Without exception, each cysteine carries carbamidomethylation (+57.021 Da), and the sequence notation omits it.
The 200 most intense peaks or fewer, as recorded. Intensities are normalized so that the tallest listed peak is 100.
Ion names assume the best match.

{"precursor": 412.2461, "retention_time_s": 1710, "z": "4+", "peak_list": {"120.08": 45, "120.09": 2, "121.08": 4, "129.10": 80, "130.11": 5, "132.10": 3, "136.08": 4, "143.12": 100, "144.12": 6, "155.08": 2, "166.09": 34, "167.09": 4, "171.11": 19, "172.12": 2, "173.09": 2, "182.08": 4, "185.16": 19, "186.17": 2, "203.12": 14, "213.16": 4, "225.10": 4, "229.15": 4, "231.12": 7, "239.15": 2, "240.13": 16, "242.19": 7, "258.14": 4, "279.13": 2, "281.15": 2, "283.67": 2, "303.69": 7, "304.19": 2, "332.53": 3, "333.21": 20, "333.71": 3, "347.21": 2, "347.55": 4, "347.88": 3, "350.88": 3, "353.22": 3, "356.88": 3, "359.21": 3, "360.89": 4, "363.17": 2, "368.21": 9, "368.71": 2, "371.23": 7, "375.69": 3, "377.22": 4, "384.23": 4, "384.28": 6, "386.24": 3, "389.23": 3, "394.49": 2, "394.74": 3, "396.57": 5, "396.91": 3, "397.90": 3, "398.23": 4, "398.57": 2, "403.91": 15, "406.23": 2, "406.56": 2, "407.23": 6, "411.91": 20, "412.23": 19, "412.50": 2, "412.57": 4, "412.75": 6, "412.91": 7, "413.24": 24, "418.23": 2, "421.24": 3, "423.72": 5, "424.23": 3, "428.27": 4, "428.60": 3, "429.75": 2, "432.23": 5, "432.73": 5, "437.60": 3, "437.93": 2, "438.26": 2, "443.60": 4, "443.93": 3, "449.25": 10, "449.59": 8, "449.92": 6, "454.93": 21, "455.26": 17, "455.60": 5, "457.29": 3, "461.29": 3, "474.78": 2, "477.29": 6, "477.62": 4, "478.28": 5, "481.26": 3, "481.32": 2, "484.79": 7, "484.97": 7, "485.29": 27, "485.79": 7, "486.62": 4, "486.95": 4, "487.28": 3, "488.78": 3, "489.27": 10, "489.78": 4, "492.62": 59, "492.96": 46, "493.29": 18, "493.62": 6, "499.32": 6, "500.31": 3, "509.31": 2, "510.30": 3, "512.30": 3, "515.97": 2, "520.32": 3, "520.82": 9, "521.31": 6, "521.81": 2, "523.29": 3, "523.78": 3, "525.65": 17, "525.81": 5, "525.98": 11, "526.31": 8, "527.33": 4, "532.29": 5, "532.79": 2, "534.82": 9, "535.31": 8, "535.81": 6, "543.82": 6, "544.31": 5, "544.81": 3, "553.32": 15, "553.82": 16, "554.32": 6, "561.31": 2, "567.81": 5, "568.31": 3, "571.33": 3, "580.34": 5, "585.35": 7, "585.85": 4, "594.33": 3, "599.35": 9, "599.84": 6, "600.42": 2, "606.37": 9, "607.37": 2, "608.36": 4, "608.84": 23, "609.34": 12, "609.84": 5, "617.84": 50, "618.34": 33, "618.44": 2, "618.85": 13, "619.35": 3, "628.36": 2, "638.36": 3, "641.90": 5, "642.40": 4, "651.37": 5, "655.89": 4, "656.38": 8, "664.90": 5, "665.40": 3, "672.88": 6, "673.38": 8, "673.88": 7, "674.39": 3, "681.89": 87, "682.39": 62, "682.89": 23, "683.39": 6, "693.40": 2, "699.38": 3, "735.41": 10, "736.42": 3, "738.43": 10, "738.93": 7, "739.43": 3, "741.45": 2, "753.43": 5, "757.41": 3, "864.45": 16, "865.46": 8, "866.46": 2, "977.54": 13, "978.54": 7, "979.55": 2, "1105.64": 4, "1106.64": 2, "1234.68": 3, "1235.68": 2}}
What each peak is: 166.09 y1, 478.28 y4, 606.37 y5, 303.69 y5++, 735.41 y6, 368.21 y6++, 864.45 y7, 432.73 y7++, 977.54 y8, 489.27 y8++, 1105.64 y9, 553.32 y9++, 1234.68 y10, 617.84 y10++, 681.89 y11++, 454.93 y11+++, 738.43 y12++, 492.62 y12+++, 525.65 y13+++, 394.49 y13++++, 171.11 b2, 359.21 y6-H2O++, 423.72 y7-H2O++, 544.31 y9-H2O++, 544.81 y9-NH3++, 608.84 y10-H2O++, 672.88 y11-H2O++, 673.38 y11-NH3++, 143.12 a2, 185.16 int VI-CO, 213.16 int VI, 240.13 int KE-H2O, 242.19 int IK, 258.14 int KE, 353.22 int IKE-H2O, 371.23 int IKE, 386.24 int KEK, 499.32 int IKEK, 120.08 immonium F, 121.08 immonium F isotope, 144.12 a2 isotope, 167.09 y1 isotope, 172.12 b2 isotope, 186.17 int VI-CO isotope, 304.19 y5++ isotope, 368.71 y6++ isotope, 394.74 y13++++ isotope, 424.23 y7-H2O++ isotope, 455.26 y11+++ isotope, 455.60 y11+++ 2nd isotope, 489.78 y8++ isotope, 492.96 y12+++ isotope, 493.29 y12+++ 2nd isotope, 493.62 y12+++ 3rd isotope, 525.98 y13+++ isotope, 526.31 y13+++ 2nd isotope, 553.82 y9++ isotope, 554.32 y9++ 2nd isotope, 607.37 y5 isotope, 609.34 y10-H2O++ isotope, 609.84 y10-H2O++ 2nd isotope, 618.34 y10++ isotope, 618.85 y10++ 2nd isotope, 619.35 y10++ 3rd isotope, 673.88 y11-NH3++ isotope, 682.39 y11++ isotope, 682.89 y11++ 2nd isotope, 683.39 y11++ 3rd isotope, 736.42 y6 isotope, 738.93 y12++ isotope, 739.43 y12++ 2nd isotope, 865.46 y7 isotope, 866.46 y7 2nd isotope, 978.54 y8 isotope, 979.55 y8 2nd isotope, 1106.64 y9 isotope, 1235.68 y10 isotope
Best candidate: AVIKEKIEEKRGVF [0.99]
Mods: none
Formula: C75H128N20O21
Calculated mass: 1644.9563 Da
Matched intensity: 61%
Bond coverage: 11 of 13
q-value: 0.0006
Protein: Eukaryotic translation initiation factor 2 subunit 1 (EIF2S1, P05198)
Taxon: Homo sapiens
Measured neutral mass: 1644.955 Da

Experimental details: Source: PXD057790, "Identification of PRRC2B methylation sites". The sample was prepared from Homo sapiens. Sample details: strain: HEK 293T; extract: chymotrypsin digest. The peptides result from digestion with chymotrypsin. Mass spectrometer: Q Exactive. Fragmentation method: HCD.